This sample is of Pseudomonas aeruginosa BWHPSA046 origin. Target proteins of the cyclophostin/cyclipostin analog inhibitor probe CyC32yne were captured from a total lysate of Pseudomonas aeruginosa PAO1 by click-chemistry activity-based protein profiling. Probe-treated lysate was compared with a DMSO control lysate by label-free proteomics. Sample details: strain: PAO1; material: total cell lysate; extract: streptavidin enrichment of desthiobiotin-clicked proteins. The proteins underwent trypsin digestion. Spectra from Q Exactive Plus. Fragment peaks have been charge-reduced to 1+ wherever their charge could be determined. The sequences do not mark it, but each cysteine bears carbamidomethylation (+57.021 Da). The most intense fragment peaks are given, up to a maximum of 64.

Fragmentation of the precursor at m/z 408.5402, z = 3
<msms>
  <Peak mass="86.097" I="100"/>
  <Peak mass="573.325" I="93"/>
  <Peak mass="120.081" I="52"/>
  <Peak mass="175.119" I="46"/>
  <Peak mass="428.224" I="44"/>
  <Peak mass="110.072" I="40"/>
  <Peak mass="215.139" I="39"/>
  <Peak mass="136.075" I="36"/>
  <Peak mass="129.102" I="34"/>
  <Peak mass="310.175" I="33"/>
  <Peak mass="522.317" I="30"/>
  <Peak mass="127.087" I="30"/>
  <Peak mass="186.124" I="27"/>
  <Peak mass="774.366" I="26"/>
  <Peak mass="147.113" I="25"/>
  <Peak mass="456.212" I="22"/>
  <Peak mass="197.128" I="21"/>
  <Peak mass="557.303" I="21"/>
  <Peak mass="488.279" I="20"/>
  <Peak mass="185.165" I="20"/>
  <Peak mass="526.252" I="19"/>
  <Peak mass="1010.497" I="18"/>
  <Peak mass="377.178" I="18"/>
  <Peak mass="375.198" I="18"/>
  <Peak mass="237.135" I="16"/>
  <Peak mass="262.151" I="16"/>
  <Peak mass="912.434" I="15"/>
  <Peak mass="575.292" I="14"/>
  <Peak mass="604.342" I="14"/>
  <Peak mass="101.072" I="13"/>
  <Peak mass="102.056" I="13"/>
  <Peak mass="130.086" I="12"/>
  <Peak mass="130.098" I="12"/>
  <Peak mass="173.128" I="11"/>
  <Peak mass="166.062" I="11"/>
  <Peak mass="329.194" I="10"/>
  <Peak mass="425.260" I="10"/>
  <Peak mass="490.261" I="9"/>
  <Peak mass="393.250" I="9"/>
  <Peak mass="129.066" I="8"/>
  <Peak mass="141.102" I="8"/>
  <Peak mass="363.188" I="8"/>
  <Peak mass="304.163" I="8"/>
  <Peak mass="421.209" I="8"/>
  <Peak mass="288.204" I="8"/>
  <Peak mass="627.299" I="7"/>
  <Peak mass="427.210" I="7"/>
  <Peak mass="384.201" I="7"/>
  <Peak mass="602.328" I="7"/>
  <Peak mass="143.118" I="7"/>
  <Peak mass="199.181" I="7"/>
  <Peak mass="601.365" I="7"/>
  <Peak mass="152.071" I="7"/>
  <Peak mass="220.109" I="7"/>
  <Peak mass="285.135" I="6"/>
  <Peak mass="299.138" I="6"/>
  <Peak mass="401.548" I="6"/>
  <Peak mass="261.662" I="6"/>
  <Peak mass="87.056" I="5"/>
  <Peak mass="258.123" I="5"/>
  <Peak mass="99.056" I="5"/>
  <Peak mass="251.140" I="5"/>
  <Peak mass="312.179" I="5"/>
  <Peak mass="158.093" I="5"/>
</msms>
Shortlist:
  NVVHFTSEYK [99%]
Modifications: none
Precursor error: +0.4 ppm
Matched intensity: 33%
Bond coverage: 8 of 9
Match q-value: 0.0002
Protein: UDP-N-acetyl-2-amino-2-deoxy-D-glucuronate oxidase (wbpB, G3XD23)
Position in protein: 203-212
Organism: Pseudomonas aeruginosa
Precursor neutral mass: 1222.599 Da
Order not shown by the fragments: N1-V2
Labelled peaks: [(87.06, "a1"), (102.06, "immonium E"), (110.07, "immonium H"), (120.08, "immonium F"), (129.10, "y1-H2O"), (130.09, "y1-NH3"), (136.08, "immonium Y"), (147.11, "y1"), (186.12, "a2"), (220.11, "y3^2"), (310.18, "y2"), (384.20, "b7-H2O^2"), (421.21, "y3-H2O"), (456.21, "y7^2"), (526.25, "y4"), (627.30, "y5"), (774.37, "y6"), (1010.50, "y8")]